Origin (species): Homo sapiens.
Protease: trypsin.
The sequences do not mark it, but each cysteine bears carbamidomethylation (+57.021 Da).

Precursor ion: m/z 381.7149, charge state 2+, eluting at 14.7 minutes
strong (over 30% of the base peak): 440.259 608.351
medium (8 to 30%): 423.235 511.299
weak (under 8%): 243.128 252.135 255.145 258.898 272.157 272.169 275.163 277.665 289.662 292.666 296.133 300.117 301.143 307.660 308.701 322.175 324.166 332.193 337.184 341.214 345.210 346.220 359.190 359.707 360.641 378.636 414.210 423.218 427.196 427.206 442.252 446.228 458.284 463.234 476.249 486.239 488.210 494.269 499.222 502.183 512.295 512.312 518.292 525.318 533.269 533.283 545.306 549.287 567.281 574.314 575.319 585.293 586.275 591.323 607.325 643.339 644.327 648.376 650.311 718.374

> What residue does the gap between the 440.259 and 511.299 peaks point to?
A gap of 71.040 fits alanine (A), residue mass 71.037.

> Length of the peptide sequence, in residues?
It contains 8 residues.

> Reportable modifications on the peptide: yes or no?
Negative.

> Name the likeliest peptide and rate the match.
GPPAPAPR [firm]

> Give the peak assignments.
252.135: b3; 255.145: y2-NH3; 272.169: y2; 337.184: internal-PAPA; 423.235: y4-NH3; 440.259: y4; 494.269: y5-NH3; 511.299: y5; 591.323: y6-NH3; 608.351: y6